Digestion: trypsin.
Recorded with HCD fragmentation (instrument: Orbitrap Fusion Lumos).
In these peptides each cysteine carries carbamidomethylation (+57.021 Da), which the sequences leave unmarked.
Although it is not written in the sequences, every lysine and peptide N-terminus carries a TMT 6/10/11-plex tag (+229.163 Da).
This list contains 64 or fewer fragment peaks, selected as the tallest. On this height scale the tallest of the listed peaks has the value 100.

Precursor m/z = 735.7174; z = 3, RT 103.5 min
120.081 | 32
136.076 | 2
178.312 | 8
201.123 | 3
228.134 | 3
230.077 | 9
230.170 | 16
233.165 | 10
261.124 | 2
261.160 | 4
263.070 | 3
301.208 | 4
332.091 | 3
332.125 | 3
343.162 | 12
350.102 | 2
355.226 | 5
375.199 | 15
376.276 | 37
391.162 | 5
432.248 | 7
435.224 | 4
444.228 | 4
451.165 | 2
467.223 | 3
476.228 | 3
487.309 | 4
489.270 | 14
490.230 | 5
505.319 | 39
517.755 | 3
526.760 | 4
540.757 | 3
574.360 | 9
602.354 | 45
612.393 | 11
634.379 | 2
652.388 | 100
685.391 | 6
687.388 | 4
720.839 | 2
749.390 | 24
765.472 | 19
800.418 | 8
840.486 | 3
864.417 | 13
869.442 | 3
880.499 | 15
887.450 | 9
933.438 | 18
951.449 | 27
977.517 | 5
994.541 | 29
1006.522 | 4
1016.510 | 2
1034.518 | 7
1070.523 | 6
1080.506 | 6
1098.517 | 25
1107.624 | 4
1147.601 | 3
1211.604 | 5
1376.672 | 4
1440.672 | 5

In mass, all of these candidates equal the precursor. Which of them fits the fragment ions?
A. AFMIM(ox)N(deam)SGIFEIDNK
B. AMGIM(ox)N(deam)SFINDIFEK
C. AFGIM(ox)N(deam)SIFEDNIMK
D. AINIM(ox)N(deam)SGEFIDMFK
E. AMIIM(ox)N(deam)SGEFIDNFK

B (AMGIM(ox)N(deam)SFINDIFEK).

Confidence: very strong, 99%
Fragment ions: 652.388 is y3, 602.354 is b4, 505.319 is y2, 376.276 is y1, 120.081 is Imm-F, 994.541 is y6, 951.449 is b7, 1098.517 is b8, 749.390 is b5, 765.472 is y4, 933.438 is b7-H2O, 230.170 is intact tag, 880.499 is y5, 489.270 is b3, 864.417 is b6, 343.162 is internal-IND, 233.165 is internal-FI-CO, 887.450 is y13²⁺, 574.360 is a4, 230.077 is internal-ND, 800.418 is b6-CH4SO, 1034.518 is b8-CH4SO, 432.248 is b2, 1080.506 is b8-H2O, 685.391 is b5-CH4SO, 1070.523 is a8, 977.517 is y6-NH3, 1211.604 is b9, 490.230 is internal-FIND, 1440.672 is b11, 1107.624 is y7, 301.208 is b1, 1376.672 is b11-CH4SO, 261.160 is internal-FI, 487.309 is y2-H2O, 332.091 is internal-M(ox)N(deam)S-H2O, 263.070 is internal-M(ox)N(deam), 228.134 is internal-IN, 1147.601 is b9-CH4SO, 634.379 is y3-H2O, 350.102 is internal-M(ox)N(deam)S